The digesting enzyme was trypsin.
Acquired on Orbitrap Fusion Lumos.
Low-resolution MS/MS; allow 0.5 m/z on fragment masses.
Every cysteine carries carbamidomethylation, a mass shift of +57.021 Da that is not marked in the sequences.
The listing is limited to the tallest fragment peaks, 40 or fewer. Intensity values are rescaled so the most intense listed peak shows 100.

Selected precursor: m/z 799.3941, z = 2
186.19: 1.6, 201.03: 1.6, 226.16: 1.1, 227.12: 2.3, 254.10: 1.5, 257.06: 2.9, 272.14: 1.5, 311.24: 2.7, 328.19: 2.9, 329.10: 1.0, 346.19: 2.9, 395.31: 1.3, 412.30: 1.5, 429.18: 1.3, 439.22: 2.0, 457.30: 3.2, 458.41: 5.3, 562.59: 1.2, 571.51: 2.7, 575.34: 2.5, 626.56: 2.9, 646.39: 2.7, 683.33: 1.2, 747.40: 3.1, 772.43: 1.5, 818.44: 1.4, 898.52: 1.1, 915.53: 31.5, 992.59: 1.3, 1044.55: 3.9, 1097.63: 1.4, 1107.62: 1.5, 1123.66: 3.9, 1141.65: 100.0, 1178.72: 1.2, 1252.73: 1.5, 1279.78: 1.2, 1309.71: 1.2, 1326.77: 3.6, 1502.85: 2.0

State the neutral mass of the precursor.
That works out to 1596.774 Da: (m/z − 1.00728) × 2.

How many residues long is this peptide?
It has 16 residues.

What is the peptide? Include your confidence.
EAAGQPEPATATIEGR
Estimated confidence: 99%

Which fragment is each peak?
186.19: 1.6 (unassigned), 201.03: 1.6 (unassigned), 226.16: 1.1 (unassigned), 227.12: 2.3 (unassigned), 254.10: 1.5 (b3-H2O), 257.06: 2.9 (unassigned), 272.14: 1.5 (b3), 311.24: 2.7 (b4-H2O), 328.19: 2.9 (unassigned), 329.10: 1.0 (unassigned), 346.19: 2.9 (unassigned), 395.31: 1.3 (unassigned), 412.30: 1.5 (unassigned), 429.18: 1.3 (unassigned), 439.22: 2.0 (b5-H2O), 457.30: 3.2 (unassigned), 458.41: 5.3 (y9²⁺), 562.59: 1.2 (unassigned), 571.51: 2.7 (y11²⁺), 575.34: 2.5 (y5), 626.56: 2.9 (y12-H2O²⁺), 646.39: 2.7 (y6), 683.33: 1.2 (b7), 747.40: 3.1 (y7), 772.43: 1.5 (unassigned), 818.44: 1.4 (unassigned), 898.52: 1.1 (unassigned), 915.53: 31.5 (y9), 992.59: 1.3 (unassigned), 1044.55: 3.9 (y10), 1097.63: 1.4 (unassigned), 1107.62: 1.5 (unassigned), 1123.66: 3.9 (y11-H2O), 1141.65: 100.0 (y11), 1178.72: 1.2 (unassigned), 1252.73: 1.5 (unassigned), 1279.78: 1.2 (unassigned), 1309.71: 1.2 (unassigned), 1326.77: 3.6 (y13), 1502.85: 2.0 (unassigned)

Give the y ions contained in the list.
y5, y6, y7, y9, y10, y11 and y13.

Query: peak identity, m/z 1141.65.
m/z 1141.65 is y11: the last 11 residues (PEPATATIEGR), charge 1+.

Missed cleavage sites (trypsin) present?
Count: 0.

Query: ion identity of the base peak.
It is y11 at m/z 1141.65: the last 11 residues (PEPATATIEGR), charge 1+.